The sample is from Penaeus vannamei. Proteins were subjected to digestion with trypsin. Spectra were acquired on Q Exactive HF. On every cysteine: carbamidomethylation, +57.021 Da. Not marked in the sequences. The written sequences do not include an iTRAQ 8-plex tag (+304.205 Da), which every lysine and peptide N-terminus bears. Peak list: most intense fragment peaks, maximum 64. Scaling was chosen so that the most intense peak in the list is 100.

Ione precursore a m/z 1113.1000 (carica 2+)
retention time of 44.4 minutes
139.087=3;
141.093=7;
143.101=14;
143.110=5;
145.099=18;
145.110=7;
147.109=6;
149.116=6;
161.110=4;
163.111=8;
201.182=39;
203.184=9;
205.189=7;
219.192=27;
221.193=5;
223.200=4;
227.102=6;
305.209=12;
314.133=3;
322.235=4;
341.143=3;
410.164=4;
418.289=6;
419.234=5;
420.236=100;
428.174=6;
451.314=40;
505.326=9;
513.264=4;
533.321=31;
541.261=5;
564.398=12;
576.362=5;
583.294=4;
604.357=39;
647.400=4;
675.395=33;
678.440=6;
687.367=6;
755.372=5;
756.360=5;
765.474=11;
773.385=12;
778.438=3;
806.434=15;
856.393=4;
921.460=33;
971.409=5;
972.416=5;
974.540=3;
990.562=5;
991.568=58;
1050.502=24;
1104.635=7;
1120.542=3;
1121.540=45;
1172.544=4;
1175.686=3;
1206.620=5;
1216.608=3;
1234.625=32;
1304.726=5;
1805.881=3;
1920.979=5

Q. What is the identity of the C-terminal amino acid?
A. Lysine, symbol K.

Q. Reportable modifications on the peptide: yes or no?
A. None to report.

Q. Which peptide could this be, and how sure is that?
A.
#1 DLAAMDEAIPESNLK, 99%

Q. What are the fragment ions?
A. int. PE at 227.10, intact tag at 305.21, int. PES at 314.13, b1 at 420.24, int. PESN at 428.17, y1 at 451.31, a2 at 505.33, b2 at 533.32, int. PESNL at 541.26, y2 at 564.40, a3 at 576.36, b3 at 604.36, a4 at 647.40, b4 at 675.40, y3 at 678.44, y4 at 765.47, a5 at 778.44, b5 at 806.43, b6 at 921.46, y6-NH3 at 974.54, y6 at 991.57, b7 at 1050.50, b8 at 1121.54, y8 at 1175.69, a9 at 1206.62, b9-H2O at 1216.61, b9 at 1234.63, y9 at 1304.73

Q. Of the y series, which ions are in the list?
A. y1, y2, y3, y4, y6, y8 and y9.

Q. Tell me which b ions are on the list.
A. b1, b2, b3, b4, b5, b6, b7, b8 and b9.